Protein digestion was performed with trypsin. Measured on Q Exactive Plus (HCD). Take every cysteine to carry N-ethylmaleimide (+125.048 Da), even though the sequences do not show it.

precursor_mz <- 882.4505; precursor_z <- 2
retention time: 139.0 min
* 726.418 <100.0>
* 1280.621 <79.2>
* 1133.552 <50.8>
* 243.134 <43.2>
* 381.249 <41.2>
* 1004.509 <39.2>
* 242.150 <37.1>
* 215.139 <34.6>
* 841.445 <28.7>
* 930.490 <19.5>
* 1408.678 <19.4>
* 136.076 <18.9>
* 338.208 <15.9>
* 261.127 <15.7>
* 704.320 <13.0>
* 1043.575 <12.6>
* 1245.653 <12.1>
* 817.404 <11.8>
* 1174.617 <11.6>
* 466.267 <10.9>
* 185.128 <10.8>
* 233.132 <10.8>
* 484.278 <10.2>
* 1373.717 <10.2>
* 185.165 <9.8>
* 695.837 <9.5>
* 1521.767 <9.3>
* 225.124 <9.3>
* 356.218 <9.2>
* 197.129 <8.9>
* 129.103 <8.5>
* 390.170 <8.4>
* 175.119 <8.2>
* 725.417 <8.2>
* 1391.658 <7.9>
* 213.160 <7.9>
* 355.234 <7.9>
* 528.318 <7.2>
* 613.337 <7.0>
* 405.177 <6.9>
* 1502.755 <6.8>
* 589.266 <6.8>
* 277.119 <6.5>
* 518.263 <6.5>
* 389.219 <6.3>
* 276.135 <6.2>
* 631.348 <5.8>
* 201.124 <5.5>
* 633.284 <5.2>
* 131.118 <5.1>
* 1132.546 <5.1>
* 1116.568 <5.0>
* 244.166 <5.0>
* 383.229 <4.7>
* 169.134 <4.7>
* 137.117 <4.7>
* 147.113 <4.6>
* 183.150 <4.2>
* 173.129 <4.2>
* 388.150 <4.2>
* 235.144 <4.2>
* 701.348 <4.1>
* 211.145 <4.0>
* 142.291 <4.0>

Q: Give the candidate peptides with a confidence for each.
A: {"EILQFEYDPTFPVR(+10)": "99%"}

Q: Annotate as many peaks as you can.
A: y1+ = 185.128, y3+ = 381.249, y4+ = 528.318, y6+ = 726.418, y7+ = 841.445, y8+ = 1004.509, y9+ = 1133.552, y10+ = 1280.621, y11+ = 1408.678, y12+ = 1521.767, b2+ = 243.134, b3+ = 356.218, b4+ = 484.278, b5+ = 631.348, y11-NH3+ = 1391.658, y11-H2O++ = 695.837, b2-H2O+ = 225.124, b3-H2O+ = 338.208, b4-H2O+ = 466.267, b5-H2O+ = 613.337, a2+ = 215.139, int(PV-CO) = 169.134, int(PV) = 197.129, int(LQ) = 242.150, int(QF) = 276.135, int(FE) = 277.119, int(ILQ) = 355.234, int(LQF) = 389.219, int(QFE) = 405.177, int(LQFE) = 518.263, imm Y = 136.076